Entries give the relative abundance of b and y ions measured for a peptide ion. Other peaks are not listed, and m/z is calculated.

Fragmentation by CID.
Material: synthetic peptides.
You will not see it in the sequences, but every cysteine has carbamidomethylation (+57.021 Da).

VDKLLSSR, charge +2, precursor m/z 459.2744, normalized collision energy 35
175.1190 : 8 <y1>
215.1026 : 5 <b2>
262.1510 : 7 <y2>
328.7025 : 2 <b6++>
343.1976 : 27 <b3>
349.1830 : 39 <y3>
352.2267 : 100 <y6++>
409.7402 : 42 <y7++>
456.2816 : 2 <b4>
462.2671 : 6 <y4>
569.3657 : 18 <b5>
575.3511 : 89 <y5>
656.3978 : 2 <b6>
703.4461 : 16 <y6>
743.4298 : 2 <b7>
818.4730 : 3 <y7>

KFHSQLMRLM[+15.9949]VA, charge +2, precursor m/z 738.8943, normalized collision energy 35
276.1707 : 5 <b2>
336.1588 : 3 <y3>
413.2296 : 14 <b3>
425.2379 : 3 <y7++>
436.7260 : 5 <b7++>
449.2428 : 5 <y4>
500.2616 : 8 <b4>
514.7766 : 5 <b8++>
532.7832 : 3 <y9++>
571.3186 : 14 <b9++>
601.3126 : 81 <y10++>
605.3439 : 19 <y5>
628.3202 : 11 <b5>
644.8363 : 89 <b10++>
674.8469 : 57 <y11++>
694.3705 : 100 <b11++>
849.4685 : 19 <y7>
872.4447 : 14 <b7>
977.5271 : 22 <y8>
1028.5458 : 14 <b8>
1064.5591 : 51 <y9>
1141.6299 : 11 <b9>
1201.6180 : 16 <y10>
1348.6864 : 5 <y11>

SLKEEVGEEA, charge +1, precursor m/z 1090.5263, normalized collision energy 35
405.1616 : 2 <y4>
458.2609 : 9 <b4>
504.2300 : 2 <y5>
587.3035 : 17 <b5>
633.2726 : 5 <y6>
686.3719 : 47 <b6>
743.3934 : 13 <b7>
762.3152 : 5 <y7>
872.4360 : 71 <b8>
890.4102 : 26 <y8>
1001.4786 : 100 <b9>
1003.4942 : 2 <y9>

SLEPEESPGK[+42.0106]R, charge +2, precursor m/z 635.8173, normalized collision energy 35
201.1234 : 7 <b2>
330.1660 : 12 <b3>
471.2380 : 100 <y8++>
499.2987 : 17 <y4>
535.7593 : 23 <y9++>
556.2613 : 1 <b5>
586.3307 : 14 <y5>
685.3039 : 7 <b6>
715.3734 : 4 <y6>
772.3359 : 8 <b7>
844.4159 : 2 <y7>
941.4687 : 66 <y8>
1070.5112 : 3 <y9>
1096.5157 : 2 <b10>

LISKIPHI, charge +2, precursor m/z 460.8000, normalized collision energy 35
227.1754 : 23 <b2>
269.1608 : 5 <y2>
314.2074 : 3 <b3>
347.7159 : 29 <y6++>
366.2136 : 24 <y3>
395.2527 : 52 <b7++>
404.2580 : 48 <y7++>
442.3024 : 8 <b4>
479.2976 : 8 <y4>
555.3865 : 8 <b5>
607.3926 : 6 <y5>
652.4392 : 2 <b6>
694.4246 : 100 <y6>
789.4981 : 4 <b7>
807.5087 : 3 <y7>

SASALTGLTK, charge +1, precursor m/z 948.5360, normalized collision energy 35
317.1456 : 2 <b4>
361.2445 : 11 <y3>
418.2660 : 72 <y4>
430.2296 : 14 <b5>
519.3137 : 100 <y5>
531.2773 : 13 <b6>
588.2988 : 30 <b7>
632.3978 : 50 <y6>
701.3828 : 39 <b8>
703.4349 : 30 <y7>
790.4669 : 49 <y8>
802.4305 : 36 <b9>
861.5040 : 3 <y9>

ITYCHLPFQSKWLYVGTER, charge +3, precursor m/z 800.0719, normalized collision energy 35
394.6916 : 4 <b6++>
405.2092 : 4 <y3>
443.2180 : 2 <b7++>
462.2307 : 24 <y4>
512.2665 : 6 <y8++>
516.7522 : 2 <b8++>
538.2330 : 4 <b4>
561.2991 : 31 <y5>
576.3140 : 5 <y9++>
580.7815 : 2 <b9++>
619.8300 : 8 <y10++>
624.2975 : 5 <b10++>
675.2919 : 23 <b5>
683.8593 : 4 <y11++>
688.3450 : 11 <b11++>
724.3624 : 90 <y6>
757.3936 : 10 <y12++>
781.3846 : 36 <b12++>
788.3760 : 56 <b6>
805.9199 : 21 <y13++>
837.4465 : 72 <y7>
862.4620 : 35 <y14++>
885.4287 : 4 <b7>
919.4584 : 12 <b14++>
930.9914 : 41 <y15++>
968.9926 : 10 <b15++>
997.5033 : 5 <b16++>
1011.0067 : 36 <y16++>
1023.5258 : 100 <y8>
1032.4972 : 11 <b8>
1048.0271 : 3 <b17++>
1092.5385 : 34 <y17++>
1112.5485 : 4 <b18++>
1143.0623 : 7 <y18++>
1151.6207 : 7 <y9>
1160.5558 : 21 <b9>
1238.6528 : 10 <y10>
1247.5878 : 14 <b10>
1366.7114 : 2 <y11>
1375.6827 : 7 <b11>
1610.8325 : 4 <y13>

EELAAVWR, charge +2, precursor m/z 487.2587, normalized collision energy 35
175.1190 : 4 <y1>
259.0925 : 5 <b2>
358.2161 : 9 <y6++>
361.1983 : 100 <y2>
372.1765 : 4 <b3>
443.2137 : 4 <b4>
460.2667 : 62 <y3>
514.2507 : 3 <b5>
531.3038 : 50 <y4>
602.3409 : 16 <y5>
613.3192 : 2 <b6>
715.4250 : 10 <y6>
799.3985 : 1 <b7>

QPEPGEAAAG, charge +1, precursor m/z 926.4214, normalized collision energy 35
355.1612 : 45 <b3>
572.2675 : 100 <y7>
638.2780 : 6 <b6>
701.3101 : 18 <y8>
709.3151 : 8 <b7>
780.3522 : 18 <b8>
798.3629 : 6 <y9>
851.3893 : 38 <b9>

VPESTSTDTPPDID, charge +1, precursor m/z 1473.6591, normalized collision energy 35
459.2086 : 3 <y4>
556.2613 : 100 <y5>
601.2828 : 4 <b6>
657.3090 : 12 <y6>
702.3304 : 1 <b7>
772.3359 : 2 <y7>
817.3574 : 45 <b8>
873.3836 : 5 <y8>
918.4051 : 48 <b9>
960.4156 : 7 <y9>
1015.4578 : 11 <b10>
1061.4634 : 4 <y10>
1148.4954 : 3 <y11>
1227.5376 : 91 <b12>
1340.6216 : 79 <b13>
1374.5907 : 8 <y13>

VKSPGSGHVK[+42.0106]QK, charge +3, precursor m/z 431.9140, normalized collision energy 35
147.1128 : 1 <y1>
228.1707 : 15 <b2>
275.1714 : 1 <y2>
315.2027 : 4 <b3>
341.2057 : 2 <y5++>
369.7165 : 2 <y6++>
375.6983 : 5 <b8++>
412.2554 : 8 <b4>
413.2325 : 10 <y7++>
441.7432 : 9 <y8++>
445.2769 : 8 <y3>
469.2769 : 1 <b5>
490.2696 : 33 <y9++>
510.2853 : 3 <b10++>
533.7856 : 100 <y10++>
544.3453 : 4 <y4>
556.3090 : 2 <b6>
574.3146 : 6 <b11++>
597.8331 : 23 <y11++>

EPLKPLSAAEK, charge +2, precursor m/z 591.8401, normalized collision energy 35
276.1554 : 2 <y2>
339.7129 : 3 <b6++>
340.1867 : 2 <b3>
347.1925 : 3 <y3>
418.2296 : 3 <y4>
422.2504 : 22 <y8++>
454.2660 : 1 <b9++>
468.2816 : 4 <b4>
478.7924 : 11 <y9++>
505.2617 : 8 <y5>
518.7873 : 1 <b10++>
527.3188 : 60 <y10++>
565.3344 : 5 <b5>
618.3457 : 2 <y6>
715.3985 : 100 <y7>
765.4505 : 2 <b7>
836.4876 : 2 <b8>
843.4935 : 11 <y8>
907.5247 : 1 <b9>
956.5775 : 4 <y9>
1036.5674 : 9 <b10>

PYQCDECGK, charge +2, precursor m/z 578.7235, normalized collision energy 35
204.1343 : 3 <y2>
261.1234 : 27 <b2>
364.1649 : 19 <y3>
389.1819 : 22 <b3>
448.6655 : 8 <y7++>
493.2075 : 37 <y4>
530.1971 : 23 <y8++>
549.2126 : 10 <b4>
608.2344 : 16 <y5>
664.2396 : 33 <b5>
768.2651 : 72 <y6>
793.2821 : 9 <b6>
896.3237 : 100 <y7>
953.3128 : 5 <b7>
1010.3342 : 4 <b8>
1059.3870 : 29 <y8>